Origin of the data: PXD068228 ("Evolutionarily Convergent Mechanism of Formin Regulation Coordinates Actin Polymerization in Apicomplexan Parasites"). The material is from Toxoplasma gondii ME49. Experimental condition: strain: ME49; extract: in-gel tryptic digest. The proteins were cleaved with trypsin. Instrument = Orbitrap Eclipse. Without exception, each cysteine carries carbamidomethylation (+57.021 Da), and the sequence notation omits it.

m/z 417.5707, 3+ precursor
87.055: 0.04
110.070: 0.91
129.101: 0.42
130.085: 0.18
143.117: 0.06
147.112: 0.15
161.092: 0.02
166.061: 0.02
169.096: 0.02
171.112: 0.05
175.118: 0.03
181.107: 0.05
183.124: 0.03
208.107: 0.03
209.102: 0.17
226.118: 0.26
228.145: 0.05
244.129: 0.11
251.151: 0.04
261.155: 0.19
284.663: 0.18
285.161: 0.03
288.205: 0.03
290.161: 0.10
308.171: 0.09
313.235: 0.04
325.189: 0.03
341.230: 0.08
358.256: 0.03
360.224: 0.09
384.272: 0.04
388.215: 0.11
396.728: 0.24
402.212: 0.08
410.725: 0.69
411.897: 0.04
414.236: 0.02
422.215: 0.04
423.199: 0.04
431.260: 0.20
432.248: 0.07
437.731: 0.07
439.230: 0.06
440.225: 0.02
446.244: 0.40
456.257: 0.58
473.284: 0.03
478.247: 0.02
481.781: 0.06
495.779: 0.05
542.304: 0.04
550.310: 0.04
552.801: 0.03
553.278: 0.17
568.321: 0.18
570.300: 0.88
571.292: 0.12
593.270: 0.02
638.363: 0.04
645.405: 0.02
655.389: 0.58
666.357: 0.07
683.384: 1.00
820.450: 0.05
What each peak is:
mz,ion
87.055,imm N
110.070,imm H
129.101,y1-H2O
130.085,y1-NH3
143.117,internal-AV-CO
147.112,y1
171.112,internal-AV
181.107,internal-HA-CO
209.102,internal-HA
228.145,b2
244.129,y2-NH3
251.151,internal-LH
261.155,y2
284.663,y5(2+)
308.171,internal-HAV
313.235,a3
341.230,b3
360.224,y3
402.212,b7-NH3(2+)
410.725,b7(2+)
411.897,precursor-NH3(3+)
414.236,y4-NH3
422.215,internal-HAVN
431.260,y4
437.731,b8-NH3(2+)
439.230,b4-NH3
446.244,b8(2+)
456.257,b4
495.779,b9(2+)
542.304,a5
552.801,b10(2+)
553.278,b5-NH3
568.321,y5
570.300,b5
655.389,a6
666.357,b6-NH3
683.384,b6
820.450,b7
Possible peptides:
* RALDNLHAVNK (prob. 99%)
Mods: none | Chemical formula: C53H91N19O16 | Theoretical neutral mass: 1249.6891 Da | Precursor mass error: +0.9 ppm | Bond coverage: 9 of 10 | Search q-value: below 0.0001